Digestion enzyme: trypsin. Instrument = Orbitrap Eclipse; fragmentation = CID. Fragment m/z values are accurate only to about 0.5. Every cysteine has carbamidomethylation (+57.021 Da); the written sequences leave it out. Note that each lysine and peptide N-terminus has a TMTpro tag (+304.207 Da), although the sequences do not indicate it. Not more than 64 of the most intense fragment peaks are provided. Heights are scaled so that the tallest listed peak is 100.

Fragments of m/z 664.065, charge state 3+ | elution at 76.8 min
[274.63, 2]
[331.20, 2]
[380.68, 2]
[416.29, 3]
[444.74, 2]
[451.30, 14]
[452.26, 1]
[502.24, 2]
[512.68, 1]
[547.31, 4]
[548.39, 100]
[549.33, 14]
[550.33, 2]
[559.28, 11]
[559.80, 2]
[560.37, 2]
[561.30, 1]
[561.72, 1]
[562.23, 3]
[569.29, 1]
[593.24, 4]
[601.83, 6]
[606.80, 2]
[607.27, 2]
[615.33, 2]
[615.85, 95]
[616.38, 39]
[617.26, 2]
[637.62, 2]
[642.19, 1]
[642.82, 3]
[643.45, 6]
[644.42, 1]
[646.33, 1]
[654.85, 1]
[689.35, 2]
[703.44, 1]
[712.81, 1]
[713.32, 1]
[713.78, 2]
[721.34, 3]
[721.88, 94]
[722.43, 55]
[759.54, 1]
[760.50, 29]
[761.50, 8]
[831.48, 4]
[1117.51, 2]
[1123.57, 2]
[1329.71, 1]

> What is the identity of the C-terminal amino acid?
K (lysine).

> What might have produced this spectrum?
AAIEAAGDNIVIPK
Posterior probability: 0.99

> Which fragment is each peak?
y2++ 274.63; b6++ 416.29; b7++ 444.74; y1 451.30; y1 isotope 452.26; y2 548.39; y2 isotope 549.33; b9++ 559.28; y9++ or b10++ 615.85; y3-H2O 643.45; y3-H2O isotope 644.42; b12++ 721.88; y4 760.50; y4 isotope 761.50; b6 831.48; b9 1117.51; b11 1329.71

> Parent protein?
Sugar ABC transporter sugar-binding protein (KY5_6173, A0A291QHK6), residues 411 to 424.

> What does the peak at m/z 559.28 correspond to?
m/z 559.28 is b9++: the first 9 residues (AAIEAAGDN), charge 2+.

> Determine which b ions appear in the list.
b6, b7, b9, b11 and b12.

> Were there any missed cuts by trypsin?
Count: 0.